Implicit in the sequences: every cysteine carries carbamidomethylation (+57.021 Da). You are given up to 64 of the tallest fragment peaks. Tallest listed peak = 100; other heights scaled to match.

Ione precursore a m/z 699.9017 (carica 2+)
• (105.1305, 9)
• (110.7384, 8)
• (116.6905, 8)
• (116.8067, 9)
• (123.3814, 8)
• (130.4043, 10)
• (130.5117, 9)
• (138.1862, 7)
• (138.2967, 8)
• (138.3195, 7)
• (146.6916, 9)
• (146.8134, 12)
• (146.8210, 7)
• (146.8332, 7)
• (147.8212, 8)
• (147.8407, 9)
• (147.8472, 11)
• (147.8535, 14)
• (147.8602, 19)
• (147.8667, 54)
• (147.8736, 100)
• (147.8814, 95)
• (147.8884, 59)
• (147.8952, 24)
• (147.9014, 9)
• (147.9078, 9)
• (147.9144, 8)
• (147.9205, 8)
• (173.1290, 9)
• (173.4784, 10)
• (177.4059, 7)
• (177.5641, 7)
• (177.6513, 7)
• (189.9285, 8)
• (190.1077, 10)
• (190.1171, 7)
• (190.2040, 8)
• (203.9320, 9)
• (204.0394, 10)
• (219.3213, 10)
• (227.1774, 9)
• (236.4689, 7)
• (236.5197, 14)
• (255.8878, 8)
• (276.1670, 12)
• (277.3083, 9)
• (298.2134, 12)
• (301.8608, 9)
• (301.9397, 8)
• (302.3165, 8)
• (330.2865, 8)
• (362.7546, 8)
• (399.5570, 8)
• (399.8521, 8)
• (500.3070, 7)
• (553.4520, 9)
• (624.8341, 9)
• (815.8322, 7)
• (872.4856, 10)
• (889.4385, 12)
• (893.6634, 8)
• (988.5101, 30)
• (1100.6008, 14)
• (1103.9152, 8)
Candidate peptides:
  LLALVQDALADTR	0.90
Elemental formula: C61H107N17O20; Bond coverage: 5 of 12; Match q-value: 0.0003; From protein: ADP-heptose synthase, putative (DVU_3361, Q725R3); Location: 145-157; Taxon: Nitratidesulfovibrio vulgaris; Precursor neutral mass: 1397.789 Da
Annotated peaks:
- y_2, 276.1670
- y_8, 889.4385
- y_9, 988.5101
- b_2, 227.1774
- b_3, 298.2134

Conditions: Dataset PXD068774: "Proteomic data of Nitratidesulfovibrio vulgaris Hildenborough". Taxonomy: Nitratidesulfovibrio vulgaris str. Hildenborough. The study examines how the sulfonamide antibiotic sulfamethoxazole (SMX) affects the physiology and proteome of the sulfate-reducing bacterium Nitratidesulfovibrio vulgaris Hildenborough, which transforms SMX anaerobically. Triplicate cultures grown on hydrogen plus acetate with sulfate, with or without 100 µM SMX, and SMX cultures grown with lactate and sulfate were harvested in stationary phase for label-free shotgun proteomics. Conditions of this sample: strain: Hildenborough DSM 644; material: whole cell pellet; treatment: no sulfamethoxazole; dose: 0 µM; medium: hydrogen, acetate, sulfate; time: day 31, late stationary phase; extract: tryptic digest of crude extract. Proteins were subjected to digestion with trypsin. Measured on Orbitrap Fusion (HCD).